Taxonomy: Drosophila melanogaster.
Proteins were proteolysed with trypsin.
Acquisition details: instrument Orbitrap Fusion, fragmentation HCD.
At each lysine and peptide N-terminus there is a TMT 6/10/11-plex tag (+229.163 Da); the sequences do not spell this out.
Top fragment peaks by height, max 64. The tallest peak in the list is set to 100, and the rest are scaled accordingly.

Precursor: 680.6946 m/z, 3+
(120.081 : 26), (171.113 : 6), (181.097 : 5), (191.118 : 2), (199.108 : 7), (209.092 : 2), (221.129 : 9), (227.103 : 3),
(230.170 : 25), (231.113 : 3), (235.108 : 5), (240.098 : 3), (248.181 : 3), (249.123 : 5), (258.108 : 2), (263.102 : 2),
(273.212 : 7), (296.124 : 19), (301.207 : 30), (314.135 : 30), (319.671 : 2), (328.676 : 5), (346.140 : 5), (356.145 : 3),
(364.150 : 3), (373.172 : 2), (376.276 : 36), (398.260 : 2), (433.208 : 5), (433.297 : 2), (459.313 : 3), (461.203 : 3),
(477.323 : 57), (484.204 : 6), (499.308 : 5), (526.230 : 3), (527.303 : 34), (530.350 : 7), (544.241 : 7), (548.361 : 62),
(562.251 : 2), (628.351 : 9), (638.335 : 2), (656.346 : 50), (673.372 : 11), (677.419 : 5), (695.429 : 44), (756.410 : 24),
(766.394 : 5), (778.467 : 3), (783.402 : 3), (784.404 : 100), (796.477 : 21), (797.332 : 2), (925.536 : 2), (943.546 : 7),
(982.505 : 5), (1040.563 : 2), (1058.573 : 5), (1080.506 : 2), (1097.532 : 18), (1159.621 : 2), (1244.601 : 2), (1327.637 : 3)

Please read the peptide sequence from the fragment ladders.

Precursor at m/z 680.6946 and 3+, hence neutral mass 2039.062 Da.

y ions in order from the C-terminus, measured from water plus a proton (19.018):
y1 376.276: +357.258 = K(+229.16)
y2 477.323: +101.047 = T
y3 548.361: +71.038 = A
y4 695.429: +147.068 = F
y5 796.477: +101.048 = T
y6 943.546: +147.069 = F
y7 1058.573: +115.027 = D
y8 1159.621: +101.048 = T
Subtract the last y ion from the whole peptide (MH+): 880.45 = unidentified residues

The b series goes from the N-terminus, and its starting value is a proton (1.007):
b1 301.207: +300.200 = A with the terminal +229.16
b2 398.260: +97.053 = P
b3 527.303: +129.043 = E
b4 656.346: +129.043 = E
b5 784.404: +128.058 = Q
b7 982.505: +198.101 = a gap that may be P + T (this step gives no order)
b8 1097.532: +115.027 = D
b9 1244.601: +147.069 = F

b 784.404 plus y 1159.621 differs from the neutral mass plus two protons by 97.05 = P

Peptide match APEEQPTDFTFATK; calc. mass 2039.062 Da.

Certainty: 99%
Fragment matches: 120.08 (imm. F), 171.11 (int. PT-CO), 181.10 (int. PT-H2O), 199.11 (int. PT), 209.09 (int. PE-H2O), 221.13 (int. FT-CO), 227.10 (int. PE), 230.17 (cleaved tag), 231.11 (int. FT-H2O), 235.11 (int. DF-CO), 240.10 (int. EQ-H2O), 249.12 (int. FT), 258.11 (int. EQ), 263.10 (int. DF), 273.21 (a1), 296.12 (int. PTD-H2O), 301.21 (b1), 314.14 (int. PTD), 346.14 (int. TDF-H2O), 356.15 (int. PEE), 364.15 (int. TDF), 376.28 (y1), 398.26 (b2), 459.31 (y2-H2O), 461.20 (int. PTDF), 477.32 (y2), 484.20 (int. PEEQ), 499.31 (a3), 527.30 (b3), 530.35 (y3-H2O), 548.36 (y3), 562.25 (int. PTDFT), 628.35 (a4), 638.34 (b4-H2O), 656.35 (b4), 677.42 (y4-H2O), 695.43 (y4), 756.41 (a5), 766.39 (b5-H2O), 778.47 (y5-H2O), 784.40 (b5), 796.48 (y5), 925.54 (y6-H2O), 943.55 (y6), 982.51 (b7), 1040.56 (y7-H2O), 1058.57 (y7), 1080.51 (b8-NH3), 1097.53 (b8), 1159.62 (y8), 1244.60 (b9), 1327.64 (b10-H2O)